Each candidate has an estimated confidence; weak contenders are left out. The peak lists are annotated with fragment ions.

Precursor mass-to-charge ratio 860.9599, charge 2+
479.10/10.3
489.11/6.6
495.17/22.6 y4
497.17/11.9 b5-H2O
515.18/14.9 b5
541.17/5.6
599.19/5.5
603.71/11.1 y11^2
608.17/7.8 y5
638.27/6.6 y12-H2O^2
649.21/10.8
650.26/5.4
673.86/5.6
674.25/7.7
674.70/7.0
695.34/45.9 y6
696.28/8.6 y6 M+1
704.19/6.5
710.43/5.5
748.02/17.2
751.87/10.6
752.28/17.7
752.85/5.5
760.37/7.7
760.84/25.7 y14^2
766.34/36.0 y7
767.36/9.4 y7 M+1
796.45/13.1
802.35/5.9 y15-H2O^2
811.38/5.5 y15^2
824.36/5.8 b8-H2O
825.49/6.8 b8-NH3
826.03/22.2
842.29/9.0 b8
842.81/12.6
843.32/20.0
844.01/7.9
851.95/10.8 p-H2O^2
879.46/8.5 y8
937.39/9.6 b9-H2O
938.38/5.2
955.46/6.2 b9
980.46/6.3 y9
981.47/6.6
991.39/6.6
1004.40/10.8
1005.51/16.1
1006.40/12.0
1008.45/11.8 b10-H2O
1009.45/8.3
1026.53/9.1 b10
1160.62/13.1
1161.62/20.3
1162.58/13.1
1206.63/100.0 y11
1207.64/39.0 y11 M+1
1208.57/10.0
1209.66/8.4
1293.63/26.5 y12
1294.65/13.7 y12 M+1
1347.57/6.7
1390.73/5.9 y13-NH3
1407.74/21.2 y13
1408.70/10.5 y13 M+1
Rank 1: VTINSPETLASINYAK
Assignment confidence: almost certain
PTMs: none
Molecular formula: C76H125N19O26
Precursor error: +0.5 ppm
Intensity explained: 60%
Bond coverage: 11 of 15
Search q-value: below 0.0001
Observed mass: 1719.905 Da
Residues whose order the peaks leave open: P6-E7, N13-K16

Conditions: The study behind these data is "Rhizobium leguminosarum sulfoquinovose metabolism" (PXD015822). Species of origin: Rhizobium cf. leguminosarum. Proteins were cut into peptides with trypsin. Note that the data were acquired on LTQ Orbitrap Elite with CID fragmentation. Fragment tolerance: 0.5 m/z.